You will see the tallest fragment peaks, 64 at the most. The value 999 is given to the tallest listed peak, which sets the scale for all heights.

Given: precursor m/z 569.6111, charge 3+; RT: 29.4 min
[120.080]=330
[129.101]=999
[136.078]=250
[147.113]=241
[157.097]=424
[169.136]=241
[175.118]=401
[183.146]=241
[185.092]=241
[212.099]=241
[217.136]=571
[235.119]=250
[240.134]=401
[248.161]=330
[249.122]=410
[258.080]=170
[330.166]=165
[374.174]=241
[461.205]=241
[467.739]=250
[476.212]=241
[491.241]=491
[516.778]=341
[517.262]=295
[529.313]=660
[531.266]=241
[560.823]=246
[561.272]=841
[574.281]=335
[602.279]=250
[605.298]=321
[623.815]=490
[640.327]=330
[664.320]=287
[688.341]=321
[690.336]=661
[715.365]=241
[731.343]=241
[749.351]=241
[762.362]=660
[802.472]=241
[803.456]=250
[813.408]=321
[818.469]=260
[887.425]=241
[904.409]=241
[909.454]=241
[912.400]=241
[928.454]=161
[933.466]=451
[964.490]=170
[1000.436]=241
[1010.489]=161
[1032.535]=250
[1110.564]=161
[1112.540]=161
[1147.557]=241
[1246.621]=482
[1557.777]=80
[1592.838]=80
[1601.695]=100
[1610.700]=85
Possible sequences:
* SPFEVDVDKAQGDATK [confident, 99%]
Chemical formula: C73H115N19O28; Calculated mass: 1705.8159 Da; Error: -2.6 ppm; Bonds covered: 10 of 15; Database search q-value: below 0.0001; Precursor neutral mass: 1705.811 Da; Order not fixed by the main ion series: S1-P2, D8-K9, A10-Q11, G12-A14
Labelled peaks:
[120.080]=330 (immonium F)
[129.101]=999 (y1-H2O)
[136.078]=250 (none)
[147.113]=241 (y1)
[157.097]=424 (a2)
[169.136]=241 (none)
[175.118]=401 (none)
[183.146]=241 (none)
[185.092]=241 (b2)
[212.099]=241 (none)
[217.136]=571 (none)
[235.119]=250 (none)
[240.134]=401 (none)
[248.161]=330 (y2)
[249.122]=410 (none)
[258.080]=170 (none)
[330.166]=165 (none)
[374.174]=241 (internal PFE)
[461.205]=241 (b4)
[467.739]=250 (none)
[476.212]=241 (none)
[491.241]=491 (y5)
[516.778]=341 (y10 2+)
[517.262]=295 (none)
[529.313]=660 (none)
[531.266]=241 (none)
[560.823]=246 (none)
[561.272]=841 (none)
[574.281]=335 (y11 2+)
[602.279]=250 (y6-NH3)
[605.298]=321 (none)
[623.815]=490 (y12 2+)
[640.327]=330 (none)
[664.320]=287 (none)
[688.341]=321 (y13 2+)
[690.336]=661 (y7)
[715.365]=241 (none)
[731.343]=241 (none)
[749.351]=241 (none)
[762.362]=660 (none)
[802.472]=241 (none)
[803.456]=250 (none)
[813.408]=321 (none)
[818.469]=260 (none)
[887.425]=241 (none)
[904.409]=241 (none)
[909.454]=241 (none)
[912.400]=241 (none)
[928.454]=161 (none)
[933.466]=451 (y9)
[964.490]=170 (none)
[1000.436]=241 (none)
[1010.489]=161 (none)
[1032.535]=250 (y10)
[1110.564]=161 (none)
[1112.540]=161 (none)
[1147.557]=241 (y11)
[1246.621]=482 (y12)
[1557.777]=80 (none)
[1592.838]=80 (none)
[1601.695]=100 (none)
[1610.700]=85 (none)

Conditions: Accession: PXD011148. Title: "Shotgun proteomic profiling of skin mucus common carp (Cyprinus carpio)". Species sampled: Cyprinus carpio. Conditions of this sample: material: skin mucus; treatment: Ichthyophthirius multifiliis exposure by cohabitation; time: 9 days post-exposure; group: exposed 9 days. The proteins had been digested by trypsin. Which instrument? TripleTOF 5600.